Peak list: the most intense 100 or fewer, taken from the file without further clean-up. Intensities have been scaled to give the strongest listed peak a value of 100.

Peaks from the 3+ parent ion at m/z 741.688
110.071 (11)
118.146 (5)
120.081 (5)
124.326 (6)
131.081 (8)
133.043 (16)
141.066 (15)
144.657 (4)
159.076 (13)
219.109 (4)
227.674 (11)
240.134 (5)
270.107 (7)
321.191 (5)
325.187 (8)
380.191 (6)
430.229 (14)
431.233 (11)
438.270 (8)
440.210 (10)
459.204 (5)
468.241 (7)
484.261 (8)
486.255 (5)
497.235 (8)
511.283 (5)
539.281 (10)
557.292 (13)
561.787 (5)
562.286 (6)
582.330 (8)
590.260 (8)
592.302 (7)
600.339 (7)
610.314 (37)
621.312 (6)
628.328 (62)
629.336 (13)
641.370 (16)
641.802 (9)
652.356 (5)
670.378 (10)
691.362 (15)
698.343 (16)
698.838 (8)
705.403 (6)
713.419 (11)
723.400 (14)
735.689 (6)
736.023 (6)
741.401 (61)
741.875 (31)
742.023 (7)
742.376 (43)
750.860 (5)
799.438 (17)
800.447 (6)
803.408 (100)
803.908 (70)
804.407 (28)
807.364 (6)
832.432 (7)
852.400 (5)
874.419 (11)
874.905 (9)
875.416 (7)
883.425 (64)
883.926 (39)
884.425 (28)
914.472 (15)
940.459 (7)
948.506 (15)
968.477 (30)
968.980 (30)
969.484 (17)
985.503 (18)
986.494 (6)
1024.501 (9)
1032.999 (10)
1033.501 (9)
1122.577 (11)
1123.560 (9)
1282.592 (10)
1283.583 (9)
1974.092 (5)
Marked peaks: immonium H at 110.07, a2+ at 131.08, immonium C(cam) at 133.04, b2-H2O+ at 141.07, b2+ at 159.08, b3-H2O+ at 270.11, y7++ at 321.19, b5-H2O+ at 440.21, LC(cam)PL internal at 484.26, y12++ at 561.79, y12++ isotope at 562.29, PLLC(cam)H internal at 621.31, y7+ at 641.37, y13++ at 641.80, y14++ at 698.34, precursor-H2O+++ at 735.69, precursor-H2O+++ isotope at 736.02, y9+ at 799.44, y9+ isotope at 800.45, y16++ at 803.41, y16++ isotope at 803.91, y16++ 2nd isotope at 804.41, y17-H2O++ at 874.42, y17-NH3++ at 874.91, y17++ at 883.43, y17++ isotope at 883.93, y17++ 2nd isotope at 884.43, y10+ at 914.47, y19++ at 968.48, y19++ isotope at 968.98, y19++ 2nd isotope at 969.48, y11+ at 985.50, y20++ at 1033.00, y20++ isotope at 1033.50, y13+ at 1282.59
Ranked matches:
  GTEGLC(cam)PLLC(cam)HADGTPLGAGAR (confidence 99%)
Formula: C92H151N29O31S2
Intensity explained: 53%
Bonds covered: 11 of 21
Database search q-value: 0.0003
Protein match: Glutathione hydrolase 6 (GGT6, Q6P531)
Observed mass: 2222.042 Da
Order taken from the database: G1-T2, G4-L5, P7-L8, G14-T15, P16-R22

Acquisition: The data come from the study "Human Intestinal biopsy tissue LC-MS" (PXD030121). The sample was prepared from Homo sapiens. For digestion, trypsin was used. Spectra were recorded on Orbitrap Exploris 480 using HCD fragmentation.